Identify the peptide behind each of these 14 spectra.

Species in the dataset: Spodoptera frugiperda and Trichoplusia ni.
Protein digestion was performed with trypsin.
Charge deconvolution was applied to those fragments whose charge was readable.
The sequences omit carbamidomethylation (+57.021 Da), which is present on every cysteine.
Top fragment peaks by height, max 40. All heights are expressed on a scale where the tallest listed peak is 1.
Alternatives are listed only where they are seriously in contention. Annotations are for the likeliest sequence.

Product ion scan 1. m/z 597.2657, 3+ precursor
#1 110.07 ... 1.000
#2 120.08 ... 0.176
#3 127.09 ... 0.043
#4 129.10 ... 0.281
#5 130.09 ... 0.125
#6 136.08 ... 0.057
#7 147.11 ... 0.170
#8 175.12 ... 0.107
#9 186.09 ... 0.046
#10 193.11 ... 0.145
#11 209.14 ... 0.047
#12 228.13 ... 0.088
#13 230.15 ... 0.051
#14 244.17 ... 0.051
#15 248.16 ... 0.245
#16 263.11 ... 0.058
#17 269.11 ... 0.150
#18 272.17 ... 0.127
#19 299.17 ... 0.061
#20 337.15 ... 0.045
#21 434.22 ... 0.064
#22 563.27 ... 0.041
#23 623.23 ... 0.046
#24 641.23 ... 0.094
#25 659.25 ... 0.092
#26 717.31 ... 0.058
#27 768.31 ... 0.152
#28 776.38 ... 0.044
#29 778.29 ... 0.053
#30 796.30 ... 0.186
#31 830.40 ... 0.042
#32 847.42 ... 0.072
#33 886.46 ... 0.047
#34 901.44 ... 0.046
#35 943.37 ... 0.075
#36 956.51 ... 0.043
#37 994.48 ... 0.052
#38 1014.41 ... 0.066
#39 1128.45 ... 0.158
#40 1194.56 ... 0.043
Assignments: 147.11 y1 +K, 248.16 y2 +T, 434.22 y4 +AD, 563.27 y5 +E, 776.38 y7 +NV, 847.42 y8 +A, 994.48 y9 +F, 269.11 b2 +HM, 659.25 b6, 796.30 b7 +H, 943.37 b8 +F, 1014.41 b9 +A, 1128.45 b10 +N, 129.10 y1-H2O, 130.09 y1-NH3, 230.15 y2-H2O, 641.23 b6-H2O, 778.29 b7-H2O, 768.31 a7, 186.09 int(AN), 110.07 immonium H, 120.08 immonium F
Candidate: HMDTSSHFANVEADTK
Confidence: confident, 99%
Close rivals: none close
Precursor mass error: +0.9 ppm

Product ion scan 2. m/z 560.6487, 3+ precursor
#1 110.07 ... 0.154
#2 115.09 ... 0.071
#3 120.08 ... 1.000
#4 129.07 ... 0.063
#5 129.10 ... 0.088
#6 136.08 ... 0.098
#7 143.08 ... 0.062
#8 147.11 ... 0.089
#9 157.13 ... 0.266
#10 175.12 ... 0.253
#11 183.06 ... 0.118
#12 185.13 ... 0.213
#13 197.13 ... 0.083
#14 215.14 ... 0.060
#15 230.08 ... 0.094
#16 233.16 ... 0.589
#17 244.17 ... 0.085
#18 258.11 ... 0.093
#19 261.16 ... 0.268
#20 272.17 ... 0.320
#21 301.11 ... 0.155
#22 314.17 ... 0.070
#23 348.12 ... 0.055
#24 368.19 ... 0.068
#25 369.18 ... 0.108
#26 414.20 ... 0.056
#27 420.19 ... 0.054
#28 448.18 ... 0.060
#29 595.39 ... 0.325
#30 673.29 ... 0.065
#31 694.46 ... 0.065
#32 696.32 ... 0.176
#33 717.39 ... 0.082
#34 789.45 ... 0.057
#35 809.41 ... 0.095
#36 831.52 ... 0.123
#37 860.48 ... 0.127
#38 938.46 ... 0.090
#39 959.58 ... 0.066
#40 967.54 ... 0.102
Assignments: 175.12 y1 +R, 595.39 y5, 694.46 y6 +V, 831.52 y7 +H, 959.58 y8 +Q, 261.16 b2 +FL, 233.16 a2, 157.13 int(LA-CO), 185.13 int(LA), 197.13 int(VP), 314.17 int(LAE), 348.12 int(AEM[Oxidation]), 110.07 immonium H, 120.08 immonium F
Candidate: FLAEM[Oxidation]IQHVPLPLR
Confidence: fairly confident, 90%
Close rivals: none close
Precursor mass error: +0.8 ppm

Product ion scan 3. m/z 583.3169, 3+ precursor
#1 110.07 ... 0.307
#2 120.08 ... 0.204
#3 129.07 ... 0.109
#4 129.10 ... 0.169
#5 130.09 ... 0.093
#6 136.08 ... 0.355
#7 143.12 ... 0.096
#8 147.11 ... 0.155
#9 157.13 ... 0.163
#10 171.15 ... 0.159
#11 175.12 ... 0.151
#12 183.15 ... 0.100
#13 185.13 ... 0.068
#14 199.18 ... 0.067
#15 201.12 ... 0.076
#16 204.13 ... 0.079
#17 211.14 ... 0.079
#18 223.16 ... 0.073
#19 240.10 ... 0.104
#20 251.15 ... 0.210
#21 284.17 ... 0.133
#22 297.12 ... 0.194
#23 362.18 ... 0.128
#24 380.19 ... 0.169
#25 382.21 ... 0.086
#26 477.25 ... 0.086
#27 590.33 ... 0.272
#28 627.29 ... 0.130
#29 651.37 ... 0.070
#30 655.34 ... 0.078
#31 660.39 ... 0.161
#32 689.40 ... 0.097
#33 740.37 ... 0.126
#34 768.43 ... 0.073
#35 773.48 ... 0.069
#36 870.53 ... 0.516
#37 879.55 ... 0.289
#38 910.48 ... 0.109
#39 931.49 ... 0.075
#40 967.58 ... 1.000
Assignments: 147.11 y1 +K, 284.17 y2 +H, 655.34 y5 +EEL, 768.43 y6 +L, 931.49 y7 +Y, 251.15 b2 +HL, 380.19 b3 +E, 477.25 b4 +P, 590.33 b5 +L, 689.40 b6 +V, 129.10 y1-H2O, 130.09 y1-NH3, 362.18 b3-H2O, 223.16 a2, 110.07 immonium H, 136.08 immonium Y
Candidate: HLEPLVQYLEELHK
Confidence: confident, 99%
Close rivals: none close
Precursor mass error: -0.9 ppm

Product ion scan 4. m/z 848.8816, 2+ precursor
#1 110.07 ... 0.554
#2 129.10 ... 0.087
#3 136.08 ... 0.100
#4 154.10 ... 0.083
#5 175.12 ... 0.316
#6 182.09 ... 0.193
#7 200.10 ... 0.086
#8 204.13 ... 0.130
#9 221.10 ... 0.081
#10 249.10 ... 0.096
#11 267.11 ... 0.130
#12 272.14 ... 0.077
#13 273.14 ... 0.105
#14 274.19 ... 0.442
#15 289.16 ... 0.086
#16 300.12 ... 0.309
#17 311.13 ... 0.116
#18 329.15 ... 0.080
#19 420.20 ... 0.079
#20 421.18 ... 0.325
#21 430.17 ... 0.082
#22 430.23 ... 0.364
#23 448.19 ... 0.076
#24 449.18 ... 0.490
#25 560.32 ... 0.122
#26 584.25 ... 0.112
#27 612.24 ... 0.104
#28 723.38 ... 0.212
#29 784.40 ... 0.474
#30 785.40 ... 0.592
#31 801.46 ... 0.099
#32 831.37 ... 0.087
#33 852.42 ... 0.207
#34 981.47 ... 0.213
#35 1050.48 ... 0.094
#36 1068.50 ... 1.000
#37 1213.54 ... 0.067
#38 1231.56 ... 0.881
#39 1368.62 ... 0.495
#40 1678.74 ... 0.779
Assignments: 175.12 y1 +R, 289.16 y2 +N, 560.32 y5 +SAI, 723.38 y6 +Y, 852.42 y7 +E, 981.47 y8 +E, 1068.50 y9 +S, 1231.56 y10 +Y, 1368.62 y11 +H, 200.10 b2 +QA, 329.15 b3 +E, 272.14 y2-NH3, 1050.48 y9-H2O, 1213.54 y10-H2O, 182.09 b2-H2O, 311.13 b3-H2O, 448.19 b4-H2O, 449.18 b4-NH3, 612.24 b5-NH3, 249.10 int(EH-H2O), 267.11 int(EH), 430.17 int(EHY), 110.07 immonium H, 136.08 immonium Y
Candidate: QAEHYSEEYSAINR
Confidence: confident, 99%
Close rivals: none close
Precursor mass error: -0.1 ppm

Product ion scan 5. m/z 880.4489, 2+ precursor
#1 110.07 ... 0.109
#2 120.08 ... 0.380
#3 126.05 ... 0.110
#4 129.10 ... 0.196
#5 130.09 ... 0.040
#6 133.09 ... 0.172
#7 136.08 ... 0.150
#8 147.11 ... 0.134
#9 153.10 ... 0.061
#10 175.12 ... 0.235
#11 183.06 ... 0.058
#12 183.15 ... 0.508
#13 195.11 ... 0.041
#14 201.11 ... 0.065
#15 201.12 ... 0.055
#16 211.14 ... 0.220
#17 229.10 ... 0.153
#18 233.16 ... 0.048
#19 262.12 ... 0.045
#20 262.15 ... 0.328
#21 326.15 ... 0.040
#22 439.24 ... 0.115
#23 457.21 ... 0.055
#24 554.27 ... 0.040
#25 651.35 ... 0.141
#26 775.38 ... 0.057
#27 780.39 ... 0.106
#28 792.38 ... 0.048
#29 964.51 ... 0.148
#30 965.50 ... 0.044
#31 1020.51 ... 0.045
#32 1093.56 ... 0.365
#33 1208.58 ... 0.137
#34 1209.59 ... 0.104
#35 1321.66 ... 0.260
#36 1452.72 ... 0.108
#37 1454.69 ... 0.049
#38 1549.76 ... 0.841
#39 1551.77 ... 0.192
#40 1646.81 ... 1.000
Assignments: 175.12 y1 +R, 262.15 y2 +S, 651.35 y5 +FLE, 780.39 y6 +E, 964.51 y8 +AI, 1093.56 y9 +E, 1208.58 y10 +D, 1321.66 y11 +L, 1452.72 y12 +M, 1549.76 y13 +P, 775.38 y13²⁺, 1646.81 y14 +P, 211.14 b2 +LP, 439.24 b4 +PM, 183.15 a2, 195.11 int(PP), 201.11 int(PM-CO), 229.10 int(PM), 326.15 int(PPM), 457.21 int(PMLD), 120.08 immonium F
Candidate: LPPMLDEAIEFLESR
Confidence: confident, 99%
Close rivals: none close
Precursor mass error: -1.7 ppm
From protein: Dolichyl-phosphate beta-glucosyltransferase (LOC126912567, A0A9R0F6K4)
Taxon: Spodoptera frugiperda

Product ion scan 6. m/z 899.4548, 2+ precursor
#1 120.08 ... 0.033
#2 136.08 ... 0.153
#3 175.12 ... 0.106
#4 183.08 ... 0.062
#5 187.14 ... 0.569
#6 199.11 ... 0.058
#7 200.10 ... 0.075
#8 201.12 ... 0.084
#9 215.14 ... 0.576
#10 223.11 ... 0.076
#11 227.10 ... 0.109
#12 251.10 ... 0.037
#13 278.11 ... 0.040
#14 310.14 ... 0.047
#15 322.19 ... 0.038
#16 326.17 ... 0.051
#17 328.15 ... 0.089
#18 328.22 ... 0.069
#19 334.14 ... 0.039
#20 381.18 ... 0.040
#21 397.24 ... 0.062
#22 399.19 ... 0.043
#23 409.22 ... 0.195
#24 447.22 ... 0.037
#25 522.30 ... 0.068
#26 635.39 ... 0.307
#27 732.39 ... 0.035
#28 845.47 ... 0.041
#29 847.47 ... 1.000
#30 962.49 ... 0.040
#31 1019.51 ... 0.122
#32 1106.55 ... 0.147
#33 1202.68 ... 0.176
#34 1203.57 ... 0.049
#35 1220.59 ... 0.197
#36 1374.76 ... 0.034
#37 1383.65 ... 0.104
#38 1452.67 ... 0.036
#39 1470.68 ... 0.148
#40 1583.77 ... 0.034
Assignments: 175.12 y1 +R, 322.19 y2 +F, 409.22 y3 +S, 522.30 y4 +I, 635.39 y5 +L, 847.47 y7 +PD, 962.49 y8 +D, 1019.51 y9 +G, 1106.55 y10 +S, 1220.59 y11 +N, 1383.65 y12 +Y, 1470.68 y13 +S, 1583.77 y14 +L, 215.14 b2 +TL, 328.22 b3 +L, 1203.57 y11-NH3, 1452.67 y13-H2O, 397.24 b4-H2O, 187.14 a2, 201.12 int(LS), 223.11 int(SY-CO), 251.10 int(SY), 278.11 int(YN), 326.17 int(PDL), 120.08 immonium F, 136.08 immonium Y
Candidate: TLLSYNSGDPDLISFR
Confidence: confident, 99%
Close rivals: none close
Precursor mass error: +0.3 ppm

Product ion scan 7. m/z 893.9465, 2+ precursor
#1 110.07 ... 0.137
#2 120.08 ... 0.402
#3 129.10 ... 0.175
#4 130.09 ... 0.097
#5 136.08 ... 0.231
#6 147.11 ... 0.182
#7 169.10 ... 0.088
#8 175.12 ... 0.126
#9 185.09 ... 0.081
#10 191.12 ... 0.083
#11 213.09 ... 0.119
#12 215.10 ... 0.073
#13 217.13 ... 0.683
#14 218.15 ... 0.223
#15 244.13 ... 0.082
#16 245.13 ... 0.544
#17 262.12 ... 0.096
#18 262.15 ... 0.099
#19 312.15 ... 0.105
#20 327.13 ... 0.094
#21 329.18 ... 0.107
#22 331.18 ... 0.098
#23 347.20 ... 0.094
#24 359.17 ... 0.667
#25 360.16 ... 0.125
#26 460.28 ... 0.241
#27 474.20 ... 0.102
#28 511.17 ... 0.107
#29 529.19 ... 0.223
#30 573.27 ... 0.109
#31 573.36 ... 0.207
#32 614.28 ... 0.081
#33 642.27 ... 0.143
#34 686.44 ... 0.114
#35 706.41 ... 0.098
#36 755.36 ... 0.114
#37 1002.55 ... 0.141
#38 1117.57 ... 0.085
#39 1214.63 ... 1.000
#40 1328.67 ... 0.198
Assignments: 147.11 y1 +K, 218.15 y2 +A, 347.20 y3 +E, 460.28 y4 +L, 573.36 y5 +I, 686.44 y6 +I, 1002.55 y9 +NSD, 1117.57 y10 +D, 1214.63 y11 +P, 1328.67 y12 +N, 215.10 b2 +VD, 312.15 b3 +P, 573.27 b5 +FN, 129.10 y1-H2O, 130.09 y1-NH3, 329.18 y3-H2O, 185.09 int(DP-CO), 213.09 int(DP), 217.13 int(PF-CO), 245.13 int(PF), 262.12 int(FN), 327.13 int(NPD), 359.17 int(PFN), 360.16 int(DPF), 474.20 int(DPFN), 529.19 int(PDNSD), 642.27 int(PDNSDI), 120.08 immonium F
Candidate: VDPFNPDNSDIILEAK
Confidence: confident, 99%
Close rivals: none close
Precursor mass error: -0.0 ppm

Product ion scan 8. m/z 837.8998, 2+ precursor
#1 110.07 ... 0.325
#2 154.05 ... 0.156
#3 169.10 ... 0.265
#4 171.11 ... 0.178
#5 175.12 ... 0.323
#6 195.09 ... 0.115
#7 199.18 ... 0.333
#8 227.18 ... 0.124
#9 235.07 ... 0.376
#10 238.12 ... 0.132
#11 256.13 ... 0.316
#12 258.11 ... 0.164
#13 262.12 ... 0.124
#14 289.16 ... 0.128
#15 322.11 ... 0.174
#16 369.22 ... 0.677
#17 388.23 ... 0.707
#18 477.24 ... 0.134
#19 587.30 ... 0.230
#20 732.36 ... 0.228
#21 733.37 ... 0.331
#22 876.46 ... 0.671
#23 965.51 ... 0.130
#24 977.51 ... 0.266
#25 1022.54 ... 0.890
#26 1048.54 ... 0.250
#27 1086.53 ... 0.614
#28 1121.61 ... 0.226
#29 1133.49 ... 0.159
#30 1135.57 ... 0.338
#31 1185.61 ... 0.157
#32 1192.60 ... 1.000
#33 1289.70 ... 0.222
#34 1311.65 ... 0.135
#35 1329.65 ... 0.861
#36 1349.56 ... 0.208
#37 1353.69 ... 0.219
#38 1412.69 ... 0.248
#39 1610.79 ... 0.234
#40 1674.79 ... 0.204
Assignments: 175.12 y1 +R, 369.22 y3 +PP, 587.30 y5 +AM[Oxidation], 1086.53 y10, 1185.61 y11 +V, 1353.69 y13 +PA, 235.07 b2 +SM[Oxidation], 322.11 b3 +S, 965.51 y9-CH4SO, 1022.54 y10-CH4SO, 1121.61 y11-CH4SO, 1289.70 y13-CH4SO, 258.11 b3-CH4SO, 1674.79 prec, 238.12 int(SPA-H2O), 256.13 int(SPA)
Candidate: SM[Oxidation]SPAVGTQNVAM[Oxidation]PPR
Confidence: fairly confident, 90%
Close rivals: none close
Precursor mass error: -0.9 ppm
Probably co-isolated: TPM[Oxidation]HGSATPIYDVGGR/2 at m/z 837.90, with 289.16 y3, 388.23 y4, 876.46 y8, 977.51 y9, 1048.54 y10, 1135.57 y11, 1192.60 y12, 1329.65 y13

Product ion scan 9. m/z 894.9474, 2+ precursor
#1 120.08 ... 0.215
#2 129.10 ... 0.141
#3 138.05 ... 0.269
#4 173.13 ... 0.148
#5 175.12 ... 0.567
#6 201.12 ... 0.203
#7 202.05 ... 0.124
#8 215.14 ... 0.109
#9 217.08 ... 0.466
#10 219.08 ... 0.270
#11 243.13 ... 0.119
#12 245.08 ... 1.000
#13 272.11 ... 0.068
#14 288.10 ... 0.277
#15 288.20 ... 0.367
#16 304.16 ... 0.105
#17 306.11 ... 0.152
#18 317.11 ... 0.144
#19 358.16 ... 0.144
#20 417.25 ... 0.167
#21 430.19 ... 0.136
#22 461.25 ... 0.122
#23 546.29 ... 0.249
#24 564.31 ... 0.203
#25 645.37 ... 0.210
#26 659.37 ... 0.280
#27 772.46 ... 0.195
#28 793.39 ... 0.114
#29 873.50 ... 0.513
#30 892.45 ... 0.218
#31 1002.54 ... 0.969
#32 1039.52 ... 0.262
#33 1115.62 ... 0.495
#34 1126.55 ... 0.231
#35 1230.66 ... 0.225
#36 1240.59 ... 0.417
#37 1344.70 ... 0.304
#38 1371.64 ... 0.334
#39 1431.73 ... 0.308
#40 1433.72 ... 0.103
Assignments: 175.12 y1 +R, 288.20 y2 +I, 417.25 y3 +E, 546.29 y4 +E, 659.37 y5 +L, 772.46 y6 +L, 873.50 y7 +T, 1002.54 y8 +E, 1115.62 y9 +I, 1230.66 y10 +D, 1344.70 y11 +N, 1431.73 y12 +S, 245.08 b2 +DE, 358.16 b3 +L, 217.08 a2, 173.13 int(LS-CO), 201.12 int(LS), 215.14 int(TL), 243.13 int(EL), 317.11 int(SND), 430.19 int(LSND)
Candidate: DELSNDIETLLEEIR
Confidence: confident, 99%
Close rivals: none close
Precursor mass error: +0.8 ppm

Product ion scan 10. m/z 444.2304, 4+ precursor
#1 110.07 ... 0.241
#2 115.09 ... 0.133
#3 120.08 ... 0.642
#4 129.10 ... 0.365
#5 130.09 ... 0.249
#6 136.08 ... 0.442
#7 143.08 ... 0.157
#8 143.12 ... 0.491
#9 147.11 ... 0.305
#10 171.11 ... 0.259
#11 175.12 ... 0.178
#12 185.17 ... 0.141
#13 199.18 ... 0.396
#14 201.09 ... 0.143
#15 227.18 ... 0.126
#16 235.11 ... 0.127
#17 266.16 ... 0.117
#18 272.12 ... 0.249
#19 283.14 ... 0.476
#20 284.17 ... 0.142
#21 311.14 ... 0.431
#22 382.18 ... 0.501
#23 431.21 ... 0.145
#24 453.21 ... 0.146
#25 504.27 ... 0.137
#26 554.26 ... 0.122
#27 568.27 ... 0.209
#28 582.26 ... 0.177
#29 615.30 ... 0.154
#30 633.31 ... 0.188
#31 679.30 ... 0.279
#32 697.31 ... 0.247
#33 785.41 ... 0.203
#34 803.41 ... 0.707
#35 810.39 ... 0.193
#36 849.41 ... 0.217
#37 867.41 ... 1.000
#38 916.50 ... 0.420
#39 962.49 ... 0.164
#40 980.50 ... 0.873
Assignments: 147.11 y1 +K, 284.17 y2 +H, 431.21 y3 +M[Oxidation], 568.27 y4 +H, 697.31 y5 +E, 810.39 y6 +L, 867.41 y7 +G, 980.50 y8 +L, 311.14 b2 +FY, 382.18 b3 +A, 453.21 b4 +A, 582.26 b5 +E, 129.10 y1-H2O, 130.09 y1-NH3, 266.16 y2-H2O, 504.27 y4-CH4SO, 633.31 y5-CH4SO, 679.30 y5-H2O, 803.41 y7-CH4SO, 849.41 y7-H2O, 916.50 y8-CH4SO, 962.49 y8-H2O, 283.14 a2, 554.26 a5, 115.09 int(AA-CO), 143.08 int(AA), 143.12 int(LG-CO), 171.11 int(LG), 199.18 int(IL-CO), 201.09 int(AE), 227.18 int(IL), 235.11 int(YA), 272.12 int(AAE), 110.07 immonium H, 120.08 immonium F, 136.08 immonium Y
Candidate: FYAAEVILGLEHM[Oxidation]HK
Confidence: confident, 99%
Close rivals: none close
Precursor mass error: +0.3 ppm

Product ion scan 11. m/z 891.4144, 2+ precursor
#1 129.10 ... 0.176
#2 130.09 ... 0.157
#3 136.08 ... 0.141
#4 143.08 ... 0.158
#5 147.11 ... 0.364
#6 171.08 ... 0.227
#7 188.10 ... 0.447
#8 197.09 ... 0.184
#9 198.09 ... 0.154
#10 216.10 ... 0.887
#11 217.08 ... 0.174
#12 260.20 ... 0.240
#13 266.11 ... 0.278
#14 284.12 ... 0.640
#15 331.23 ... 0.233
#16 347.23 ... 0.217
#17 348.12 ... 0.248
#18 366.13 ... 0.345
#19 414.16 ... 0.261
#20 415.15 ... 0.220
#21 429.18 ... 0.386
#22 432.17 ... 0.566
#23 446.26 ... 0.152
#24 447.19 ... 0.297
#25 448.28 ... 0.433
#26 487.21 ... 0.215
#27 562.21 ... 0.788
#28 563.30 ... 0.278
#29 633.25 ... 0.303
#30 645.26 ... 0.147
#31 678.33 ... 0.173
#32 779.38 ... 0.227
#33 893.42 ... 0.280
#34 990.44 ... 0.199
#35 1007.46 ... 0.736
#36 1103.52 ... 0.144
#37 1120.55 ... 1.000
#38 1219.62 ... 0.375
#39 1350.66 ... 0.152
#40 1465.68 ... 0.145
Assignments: 147.11 y1 +K, 260.20 y2 +I, 347.23 y3 +S, 448.28 y4 +T, 563.30 y5 +D, 678.33 y6 +D, 779.38 y7 +T, 893.42 y8 +N, 1007.46 y9 +N, 1120.55 y10 +I, 1219.62 y11 +V, 1350.66 y12 +M, 1465.68 y13 +D, 216.10 b2 +NT, 432.17 b4 +TD, 129.10 y1-H2O, 130.09 y1-NH3, 990.44 y9-NH3, 1103.52 y10-NH3, 198.09 b2-H2O, 414.16 b4-H2O, 415.15 b4-NH3, 645.26 b6-NH3, 188.10 a2, 217.08 int(TD), 348.12 int(TDM), 447.19 int(TDMV)
Candidate: NTTDMVINNTDDTSIK
Confidence: confident, 99%
Close rivals: none close
Precursor mass error: -0.4 ppm
From protein: Speckle targeted PIP5K1A-regulated poly(A) polymerase isoform X1 (LOC118267519, A0A9R0DN65)
Taxon: Spodoptera frugiperda

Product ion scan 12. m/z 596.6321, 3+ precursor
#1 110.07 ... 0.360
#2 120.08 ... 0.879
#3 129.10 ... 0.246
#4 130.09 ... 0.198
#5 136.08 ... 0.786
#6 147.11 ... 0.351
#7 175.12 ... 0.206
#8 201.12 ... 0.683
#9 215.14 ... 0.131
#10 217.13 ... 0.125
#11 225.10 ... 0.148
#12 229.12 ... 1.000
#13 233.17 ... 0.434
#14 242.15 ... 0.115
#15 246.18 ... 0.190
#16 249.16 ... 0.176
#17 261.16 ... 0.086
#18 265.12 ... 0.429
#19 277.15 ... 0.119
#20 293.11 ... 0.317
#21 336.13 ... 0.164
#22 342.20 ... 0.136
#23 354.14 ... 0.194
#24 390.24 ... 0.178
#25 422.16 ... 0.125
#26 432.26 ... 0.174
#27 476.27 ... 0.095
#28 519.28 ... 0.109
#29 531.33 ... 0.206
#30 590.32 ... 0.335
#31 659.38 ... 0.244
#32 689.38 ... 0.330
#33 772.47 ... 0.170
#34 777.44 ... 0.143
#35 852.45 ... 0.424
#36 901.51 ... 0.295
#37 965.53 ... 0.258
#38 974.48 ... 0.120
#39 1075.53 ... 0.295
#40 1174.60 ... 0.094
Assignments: 147.11 y1 +K, 246.18 y2 +V, 974.48 y9, 1075.53 y10 +T, 1174.60 y11 +V, 261.16 b2 +LF, 129.10 y1-H2O, 130.09 y1-NH3, 233.17 a2, 336.13 int(ESH-H2O), 342.20 int(ELV), 354.14 int(ESH), 110.07 immonium H, 120.08 immonium F
Candidate: LFESHVTGDANEELVK
Confidence: fairly confident, 90%
Close rivals: none close
Precursor mass error: +0.4 ppm

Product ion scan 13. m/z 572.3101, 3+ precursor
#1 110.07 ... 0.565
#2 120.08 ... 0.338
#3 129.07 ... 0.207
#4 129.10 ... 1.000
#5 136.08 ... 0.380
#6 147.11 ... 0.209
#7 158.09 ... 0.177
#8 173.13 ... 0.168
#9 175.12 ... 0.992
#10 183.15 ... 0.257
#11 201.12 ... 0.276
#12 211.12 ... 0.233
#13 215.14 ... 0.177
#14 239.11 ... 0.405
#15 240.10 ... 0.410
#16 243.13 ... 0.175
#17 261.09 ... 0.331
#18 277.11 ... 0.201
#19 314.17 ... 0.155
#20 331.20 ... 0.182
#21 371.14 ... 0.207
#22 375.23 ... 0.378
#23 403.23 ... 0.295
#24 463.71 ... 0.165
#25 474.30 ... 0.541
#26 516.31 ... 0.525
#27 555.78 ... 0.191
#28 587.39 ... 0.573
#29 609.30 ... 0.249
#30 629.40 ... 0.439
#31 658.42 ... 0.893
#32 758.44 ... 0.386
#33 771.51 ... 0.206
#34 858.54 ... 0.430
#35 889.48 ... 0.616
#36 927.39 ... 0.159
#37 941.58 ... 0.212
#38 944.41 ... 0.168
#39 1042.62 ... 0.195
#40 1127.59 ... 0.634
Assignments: 175.12 y1 +R, 375.23 y3 +SL, 474.30 y4 +V, 587.39 y5 +L, 658.42 y6 +A, 771.51 y7 +L, 858.54 y8 +S, 609.30 b5, 944.41 b8 +TM[Oxidation]S, 158.09 y1-NH3, 941.58 y9-CH4SO, 1042.62 y10-CH4SO, 927.39 b8-NH3, 463.71 b8-H2O²⁺, 110.07 immonium H
Candidate: KVDEHTM[Oxidation]SLALVSLR
Confidence: confident, 99%
Close rivals: none close
Precursor mass error: +0.1 ppm

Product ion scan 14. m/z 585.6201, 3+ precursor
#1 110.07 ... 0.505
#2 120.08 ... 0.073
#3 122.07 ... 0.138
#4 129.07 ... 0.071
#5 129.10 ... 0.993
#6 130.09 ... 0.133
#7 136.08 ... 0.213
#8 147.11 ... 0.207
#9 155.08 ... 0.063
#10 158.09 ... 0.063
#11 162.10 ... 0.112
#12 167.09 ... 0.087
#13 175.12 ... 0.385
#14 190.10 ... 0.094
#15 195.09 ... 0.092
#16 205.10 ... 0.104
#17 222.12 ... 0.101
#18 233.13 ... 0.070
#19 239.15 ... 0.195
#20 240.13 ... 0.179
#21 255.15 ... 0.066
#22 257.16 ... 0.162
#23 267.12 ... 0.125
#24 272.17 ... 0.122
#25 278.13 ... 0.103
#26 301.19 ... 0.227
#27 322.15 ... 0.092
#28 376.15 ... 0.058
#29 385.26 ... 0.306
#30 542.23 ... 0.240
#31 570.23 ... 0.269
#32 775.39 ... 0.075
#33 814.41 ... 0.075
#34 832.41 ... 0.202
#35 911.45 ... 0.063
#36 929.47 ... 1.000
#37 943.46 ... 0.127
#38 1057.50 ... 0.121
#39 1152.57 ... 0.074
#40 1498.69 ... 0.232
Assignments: 175.12 y1 +R, 272.17 y2 +P, 385.26 y3 +L, 775.39 y7, 832.41 y8 +G, 929.47 y9 +P, 1498.69 y14, 257.16 b2 +KQ, 158.09 y1-NH3, 255.15 y2-NH3, 814.41 y8-H2O, 239.15 b2-H2O, 240.13 b2-NH3, 120.08 b2-H2O²⁺, 155.08 int(PG), 167.09 int(GH-CO), 195.09 int(GH), 376.15 int(PYD), 570.23 int(PYDGH), 110.07 immonium H, 136.08 immonium Y
Candidate: KQPYDGHPGSTSDLPR
Confidence: fairly confident, 90%
Close rivals: none close
Precursor mass error: +0.1 ppm
From protein: SFRICE_022832 (SFRICE_022832, A0A2H1V1Z5)
Taxon: Spodoptera frugiperda